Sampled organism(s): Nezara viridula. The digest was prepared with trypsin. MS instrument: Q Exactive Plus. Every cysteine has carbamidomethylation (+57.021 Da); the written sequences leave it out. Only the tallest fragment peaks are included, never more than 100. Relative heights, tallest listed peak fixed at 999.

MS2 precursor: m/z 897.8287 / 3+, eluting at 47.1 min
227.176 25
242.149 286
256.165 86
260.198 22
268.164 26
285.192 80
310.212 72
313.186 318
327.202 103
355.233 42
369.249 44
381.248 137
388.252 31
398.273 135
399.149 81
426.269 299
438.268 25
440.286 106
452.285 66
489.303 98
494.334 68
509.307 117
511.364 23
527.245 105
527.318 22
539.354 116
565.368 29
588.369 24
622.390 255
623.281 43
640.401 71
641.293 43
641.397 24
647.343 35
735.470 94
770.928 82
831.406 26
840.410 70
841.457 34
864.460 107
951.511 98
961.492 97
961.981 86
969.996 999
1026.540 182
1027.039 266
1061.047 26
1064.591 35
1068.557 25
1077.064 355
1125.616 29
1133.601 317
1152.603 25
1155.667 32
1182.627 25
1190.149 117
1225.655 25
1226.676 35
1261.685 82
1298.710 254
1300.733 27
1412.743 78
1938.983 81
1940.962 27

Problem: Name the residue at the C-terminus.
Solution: K, that is, lysine.

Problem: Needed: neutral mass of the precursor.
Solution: Applying (m/z − 1.00728) × 3 yields 2690.464 Da.

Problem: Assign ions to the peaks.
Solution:
260.198,y2 +IK
388.252,y3 +Q
489.303,y4 +T
588.369,y5 +V
951.511,y8 +SEF
1064.591,y9 +L
1298.710,y11 +PH
1412.743,y12 +N
770.928,y13++ +K
1938.983,y17
969.996,y17++
1026.540,y18++ +I
1077.064,y19++ +T
1133.601,y20++ +L
1190.149,y21++ +L
1225.655,y22++ +A
242.149,b3 +AVA
313.186,b4 +A
426.269,b5 +L
539.354,b6 +L
640.401,b7 +T
1152.603,b22++
961.492,y17-NH3++
1068.557,y19-NH3++
622.390,b7-H2O
735.470,b8-H2O
285.192,a4
398.273,a5
227.176,internal-LL
256.165,internal-AAL
355.233,internal-VAAL
369.249,internal-AALL
399.149,internal-PDAD
527.245,internal-PDADK
1027.039,y18++ M+1

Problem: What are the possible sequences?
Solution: AVAALLTIPDADKNPHLSEFVTQIK
Certainty: confident

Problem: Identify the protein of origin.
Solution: Cullin-associated NEDD8-dissociated protein 1 (NEZAVI_LOCUS14288, A0A9P0MXR8), residues 1179 to 1203.